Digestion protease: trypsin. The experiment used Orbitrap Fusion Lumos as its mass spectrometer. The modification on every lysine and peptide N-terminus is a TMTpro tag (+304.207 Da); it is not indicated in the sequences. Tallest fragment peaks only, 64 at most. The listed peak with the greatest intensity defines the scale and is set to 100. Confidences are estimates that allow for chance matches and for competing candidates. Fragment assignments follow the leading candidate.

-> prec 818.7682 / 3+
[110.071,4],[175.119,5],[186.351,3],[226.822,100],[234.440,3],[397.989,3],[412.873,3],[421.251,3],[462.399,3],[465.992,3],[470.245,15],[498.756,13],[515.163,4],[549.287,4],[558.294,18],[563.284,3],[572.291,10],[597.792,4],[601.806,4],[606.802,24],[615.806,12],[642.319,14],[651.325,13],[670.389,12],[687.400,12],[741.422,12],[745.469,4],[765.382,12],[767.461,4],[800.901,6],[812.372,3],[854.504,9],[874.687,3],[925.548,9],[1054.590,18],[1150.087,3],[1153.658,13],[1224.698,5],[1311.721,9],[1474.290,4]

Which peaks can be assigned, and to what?
m/z 110.071: H immonium
m/z 175.119: y1+
m/z 470.245: b6++
m/z 498.756: b7++
m/z 563.284: b8-H2O++
m/z 572.291: b8++
m/z 606.802: b9-H2O++
m/z 615.806: b9++
m/z 642.319: b10-H2O++
m/z 651.325: b10++
m/z 670.389: y6+
m/z 687.400: b4+
m/z 741.422: y7+
m/z 765.382: b12++
m/z 800.901: b13++
m/z 854.504: y8+
m/z 925.548: y9+
m/z 1054.590: y10+
m/z 1153.658: y11+
m/z 1224.698: y12+
m/z 1311.721: y13+

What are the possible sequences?
GPVEHDGFSAVEAIAPGVIER [very likely, 85%] or other [long shot, 15%]

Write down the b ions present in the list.
b4, b6, b7, b8, b9, b10, b12 and b13.

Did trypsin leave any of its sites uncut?
None present.